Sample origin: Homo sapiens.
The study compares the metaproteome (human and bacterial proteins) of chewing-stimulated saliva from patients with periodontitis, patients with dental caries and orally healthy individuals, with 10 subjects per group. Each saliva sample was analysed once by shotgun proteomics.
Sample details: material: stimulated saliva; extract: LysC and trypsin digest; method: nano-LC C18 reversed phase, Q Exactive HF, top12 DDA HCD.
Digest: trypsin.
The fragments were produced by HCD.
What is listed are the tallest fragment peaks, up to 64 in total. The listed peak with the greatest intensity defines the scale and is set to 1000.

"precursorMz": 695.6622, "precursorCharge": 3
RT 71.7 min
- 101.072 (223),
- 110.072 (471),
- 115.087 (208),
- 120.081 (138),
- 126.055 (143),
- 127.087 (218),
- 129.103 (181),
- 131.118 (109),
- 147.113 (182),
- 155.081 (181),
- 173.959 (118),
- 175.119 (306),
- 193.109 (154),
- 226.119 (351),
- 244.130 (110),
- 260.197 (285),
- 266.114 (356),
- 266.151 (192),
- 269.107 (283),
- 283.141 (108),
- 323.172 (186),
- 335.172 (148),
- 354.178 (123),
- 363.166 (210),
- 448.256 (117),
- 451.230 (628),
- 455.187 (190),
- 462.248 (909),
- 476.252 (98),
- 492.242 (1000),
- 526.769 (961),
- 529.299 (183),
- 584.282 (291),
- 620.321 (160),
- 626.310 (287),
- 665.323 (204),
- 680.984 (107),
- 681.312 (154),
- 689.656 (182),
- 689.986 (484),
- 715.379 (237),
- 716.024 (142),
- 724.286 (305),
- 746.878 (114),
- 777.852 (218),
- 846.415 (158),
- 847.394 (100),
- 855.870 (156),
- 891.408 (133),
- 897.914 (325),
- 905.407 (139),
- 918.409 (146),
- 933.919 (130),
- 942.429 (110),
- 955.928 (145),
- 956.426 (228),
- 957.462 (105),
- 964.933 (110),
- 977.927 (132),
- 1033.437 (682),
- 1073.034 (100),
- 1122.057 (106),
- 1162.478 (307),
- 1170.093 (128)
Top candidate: LC(cam)TRSGNEDEFRNMVTR - 0.99
Mods: carbamidomethylation on C2; Molecular formula: C83H137N29O30S2; Cleavages seen: 8 of 16; Precursor neutral mass: 2083.965 Da
Peak assignments: 120.081 [imm F], 175.119 [y1+], 462.248 [y7++], 526.769 [y8++], 584.282 [y9++], 620.321 [y5+], 689.656 [prec-H2O+++], 689.986 [prec-NH3+++], 777.852 [y13++], 847.394 [y14-NH3++], 855.870 [b14++], 897.914 [y15-NH3++], 905.407 [b15++], 918.409 [b8+], 955.928 [b16++], 956.426 [b16++ iso1], 977.927 [y16-NH3++], 1033.437 [b9+], 1162.478 [b10+]